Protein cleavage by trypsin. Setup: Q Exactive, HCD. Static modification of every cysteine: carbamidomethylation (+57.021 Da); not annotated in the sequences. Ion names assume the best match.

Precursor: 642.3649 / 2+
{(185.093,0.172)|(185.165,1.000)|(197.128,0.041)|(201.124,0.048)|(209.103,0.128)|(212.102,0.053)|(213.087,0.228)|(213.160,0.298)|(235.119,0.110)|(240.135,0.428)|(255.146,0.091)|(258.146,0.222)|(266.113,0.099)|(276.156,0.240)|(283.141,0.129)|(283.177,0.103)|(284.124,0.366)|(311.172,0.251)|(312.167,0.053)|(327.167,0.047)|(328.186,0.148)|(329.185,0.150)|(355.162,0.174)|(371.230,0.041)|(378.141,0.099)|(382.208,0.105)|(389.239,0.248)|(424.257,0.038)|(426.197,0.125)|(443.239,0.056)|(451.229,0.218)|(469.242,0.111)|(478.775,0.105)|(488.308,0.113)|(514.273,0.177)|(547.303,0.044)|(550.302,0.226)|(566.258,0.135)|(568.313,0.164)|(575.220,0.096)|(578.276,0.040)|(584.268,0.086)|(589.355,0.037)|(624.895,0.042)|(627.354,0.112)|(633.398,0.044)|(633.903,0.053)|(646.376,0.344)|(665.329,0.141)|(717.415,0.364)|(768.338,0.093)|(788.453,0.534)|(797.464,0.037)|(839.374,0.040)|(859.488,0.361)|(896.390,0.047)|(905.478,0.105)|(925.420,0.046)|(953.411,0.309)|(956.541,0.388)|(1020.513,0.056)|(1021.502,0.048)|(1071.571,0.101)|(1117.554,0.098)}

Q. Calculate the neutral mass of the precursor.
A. Subtract 1.00728 from the m/z and multiply the result by 2: 1282.715 Da.

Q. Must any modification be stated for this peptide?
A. No.

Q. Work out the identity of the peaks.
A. 185.09: int. DP-CO, 185.17: a2, 201.12: int. TV, 213.09: int. DP, 213.16: b2, 240.14: int. PAA, 258.15: y2-H2O, 276.16: y2, 284.12: int. DPA, 311.17: int. PAAA, 328.19: b3, 355.16: int. DPAA, 371.23: y3-H2O, 389.24: y3, 469.24: int. PAAAGT, 478.78: y10(2+), 488.31: y4, 589.36: y5, 646.38: y6, 717.42: y7, 788.45: y8, 859.49: y9, 956.54: y10, 1071.57: y11

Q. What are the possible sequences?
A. LVDPAAAGTVIEK (confidence 99%)

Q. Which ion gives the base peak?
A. m/z 185.165 represents a2, namely the first 2 residues (LV), charge 1+, minus CO.

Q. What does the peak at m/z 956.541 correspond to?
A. The identity of the m/z 956.541 peak is y10: the last 10 residues (PAAAGTVIEK), charge 1+.